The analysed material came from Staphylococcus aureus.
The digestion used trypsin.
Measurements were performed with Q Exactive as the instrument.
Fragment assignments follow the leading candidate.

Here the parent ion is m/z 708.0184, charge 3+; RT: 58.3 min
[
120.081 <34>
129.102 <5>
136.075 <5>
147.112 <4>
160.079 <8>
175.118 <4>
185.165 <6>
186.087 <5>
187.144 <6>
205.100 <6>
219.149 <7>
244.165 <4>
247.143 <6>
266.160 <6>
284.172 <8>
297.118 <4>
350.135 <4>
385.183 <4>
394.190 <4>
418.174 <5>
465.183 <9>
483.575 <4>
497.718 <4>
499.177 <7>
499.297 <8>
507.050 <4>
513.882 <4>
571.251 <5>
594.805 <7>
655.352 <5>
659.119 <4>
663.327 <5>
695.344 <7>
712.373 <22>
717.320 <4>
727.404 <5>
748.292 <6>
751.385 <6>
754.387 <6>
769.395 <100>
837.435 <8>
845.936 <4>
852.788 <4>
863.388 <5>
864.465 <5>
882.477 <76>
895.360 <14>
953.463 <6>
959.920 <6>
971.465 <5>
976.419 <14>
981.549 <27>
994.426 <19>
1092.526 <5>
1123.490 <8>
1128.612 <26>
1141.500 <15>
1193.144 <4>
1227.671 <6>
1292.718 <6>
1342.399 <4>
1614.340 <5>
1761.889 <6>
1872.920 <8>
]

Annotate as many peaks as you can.
147.112 y1 +K, 284.172 y2 +H, 655.352 y6, 712.373 y7 +G, 769.395 y8 +G, 882.477 y9 +I, 981.549 y10 +V, 1128.612 y11 +F, 1761.889 y17, 418.174 b4, 748.292 b7 +QSD, 895.360 b8 +F, 994.426 b9 +V, 1141.500 b10 +F, 129.102 y1-18, 266.160 y2-18, 695.344 y7-17, 751.385 y8-18, 864.465 y9-18, 1872.920 y18-17, 976.419 b9-18, 1123.490 b10-18, 205.100 a2, 186.087 internal-QG, 219.149 internal-FV-28, 247.143 internal-FV, 350.135 internal-SDF, 120.081 imm. F

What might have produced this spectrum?
MTQGQSDFVFVIGGSNGLHK, very strong